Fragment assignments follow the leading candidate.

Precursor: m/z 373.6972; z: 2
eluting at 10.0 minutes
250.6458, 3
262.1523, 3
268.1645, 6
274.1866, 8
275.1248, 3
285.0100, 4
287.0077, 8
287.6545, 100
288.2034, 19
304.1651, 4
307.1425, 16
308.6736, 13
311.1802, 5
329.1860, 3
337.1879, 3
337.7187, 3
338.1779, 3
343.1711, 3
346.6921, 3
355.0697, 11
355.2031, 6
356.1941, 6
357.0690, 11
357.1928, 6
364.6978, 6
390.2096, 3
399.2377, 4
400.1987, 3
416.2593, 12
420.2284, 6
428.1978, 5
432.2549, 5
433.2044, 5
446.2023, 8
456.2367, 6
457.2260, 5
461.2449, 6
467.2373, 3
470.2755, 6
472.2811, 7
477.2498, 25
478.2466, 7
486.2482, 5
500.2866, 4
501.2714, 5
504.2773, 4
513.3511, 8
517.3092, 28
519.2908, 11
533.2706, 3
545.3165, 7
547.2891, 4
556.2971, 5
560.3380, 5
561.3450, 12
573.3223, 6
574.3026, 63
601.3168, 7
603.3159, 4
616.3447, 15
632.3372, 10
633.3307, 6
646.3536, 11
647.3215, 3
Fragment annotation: y2 (307.1425); y3 (420.2284); y4 (477.2498); y5 (574.3026); y5^2 (287.6545); y6^2 (338.1779); internal PGL (268.1645); internal PGLC[+57.0215] (428.1978)
First choice: ATPGLC[+57.0215]K, 0.98
PTMs: carbamidomethylation on C6; Chemical formula: C31H55N9O10S; Precursor error: +0.8 ppm; Explained intensity: 38%; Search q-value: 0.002; Neutral mass: 745.380 Da

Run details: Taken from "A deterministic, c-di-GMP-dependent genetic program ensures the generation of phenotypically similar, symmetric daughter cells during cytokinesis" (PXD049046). Sampled organism(s): Myxococcus xanthus. Recorded for this sample: material: cells; treatment: biotin 100 µM and cephalexin 35 µg/ml; time: 4 h; medium: 1% CTT liquid medium; extract: streptavidin enrichment of biotinylated proteins, on-bead tryptic digest. The proteins had been digested by trypsin. Fragmentation: HCD; instrument: Orbitrap Exploris 480.